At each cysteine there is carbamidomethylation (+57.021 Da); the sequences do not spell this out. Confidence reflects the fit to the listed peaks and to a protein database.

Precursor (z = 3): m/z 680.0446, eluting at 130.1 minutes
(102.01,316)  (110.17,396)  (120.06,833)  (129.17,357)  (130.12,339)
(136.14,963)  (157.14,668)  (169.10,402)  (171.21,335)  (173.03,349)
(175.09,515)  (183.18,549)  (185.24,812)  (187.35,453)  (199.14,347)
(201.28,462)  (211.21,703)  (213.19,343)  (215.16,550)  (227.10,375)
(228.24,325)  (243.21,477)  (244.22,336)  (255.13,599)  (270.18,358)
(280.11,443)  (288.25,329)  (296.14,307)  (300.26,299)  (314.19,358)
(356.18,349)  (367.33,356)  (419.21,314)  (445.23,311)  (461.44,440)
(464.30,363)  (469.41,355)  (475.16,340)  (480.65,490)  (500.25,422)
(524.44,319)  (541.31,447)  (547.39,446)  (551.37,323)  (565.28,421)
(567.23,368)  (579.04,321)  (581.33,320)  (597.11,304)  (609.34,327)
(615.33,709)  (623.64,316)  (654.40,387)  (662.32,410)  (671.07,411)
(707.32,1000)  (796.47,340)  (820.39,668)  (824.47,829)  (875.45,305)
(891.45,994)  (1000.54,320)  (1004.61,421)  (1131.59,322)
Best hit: DPNTLIGLPLIALCQMLR
Certainty: 98%
Competing matches: none
Chemical formula: C90H156N24O25S2; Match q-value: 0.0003
Annotation: 157.14 is y1-18 | 175.09 is y1 | 270.18 is y2-18 | 288.25 is y2 | 419.21 is y3 | 461.44 is b9^2 | 541.31 is b5 | 547.39 is y4 | 654.40 is b6 | 707.32 is y5 | 820.39 is y6 | 824.47 is b8 | 891.45 is y7 | 1004.61 is y8

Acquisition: Recorded for this sample: organism: Salmonella enterica serovar Typhimurium; material: cells; medium: M9CA medium with glucose. Protein digestion was performed with trypsin. Instrument used: Orbitrap Fusion Lumos. MS2 resolution: low (0.5 m/z tolerance).